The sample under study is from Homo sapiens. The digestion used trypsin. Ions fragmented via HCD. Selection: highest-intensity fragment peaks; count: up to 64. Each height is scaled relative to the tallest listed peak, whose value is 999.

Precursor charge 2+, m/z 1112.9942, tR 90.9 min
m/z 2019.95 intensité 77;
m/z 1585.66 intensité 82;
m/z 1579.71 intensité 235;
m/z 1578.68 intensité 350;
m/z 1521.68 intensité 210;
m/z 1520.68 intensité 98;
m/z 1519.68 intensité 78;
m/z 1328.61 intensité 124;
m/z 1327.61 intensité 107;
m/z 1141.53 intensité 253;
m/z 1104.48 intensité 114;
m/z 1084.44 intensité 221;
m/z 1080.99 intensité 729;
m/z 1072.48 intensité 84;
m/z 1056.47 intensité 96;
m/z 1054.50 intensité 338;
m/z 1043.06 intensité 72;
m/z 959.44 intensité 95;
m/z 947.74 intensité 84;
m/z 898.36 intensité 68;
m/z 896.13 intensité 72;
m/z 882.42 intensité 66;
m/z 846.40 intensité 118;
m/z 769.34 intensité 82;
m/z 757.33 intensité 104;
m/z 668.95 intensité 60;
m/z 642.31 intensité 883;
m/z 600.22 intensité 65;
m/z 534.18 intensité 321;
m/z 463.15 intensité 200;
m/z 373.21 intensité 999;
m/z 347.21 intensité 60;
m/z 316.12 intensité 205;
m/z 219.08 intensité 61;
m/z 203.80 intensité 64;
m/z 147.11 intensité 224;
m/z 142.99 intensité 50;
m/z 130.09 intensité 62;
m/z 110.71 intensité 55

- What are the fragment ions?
  373.21: y3 | 642.31: y6 | 1080.99: precursor-CH4SO^2 | 1054.50: y10 | 534.18: b5 | 1141.53: y11 | 147.11: y1 | 1084.44: b10 | 1521.68: y14 | 316.12: b3 | 463.15: b4 | 1328.61: y12 iso1 | 846.40: y16^2 | 1104.48: precursor-NH3^2 | 1327.61: y12 | 757.33: y7 | 1520.68: b15-CH4SO iso1 | 1519.68: b15-CH4SO | 898.36: b9 | 130.09: y1-NH3 | 219.08: internal AM[Oxidation]

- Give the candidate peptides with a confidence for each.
  #1 DEAM[Oxidation]AIGGHWSPSLDGPDPEK (confidence 0.99)

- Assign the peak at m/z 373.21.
  Identity of m/z 373.21: y3 - the last 3 residues (PEK), charge 1+.

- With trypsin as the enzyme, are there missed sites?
  No missed sites.

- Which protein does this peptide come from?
  Cell division cycle and apoptosis regulator protein 1 (CCAR1, Q8IX12), residues 495 to 515.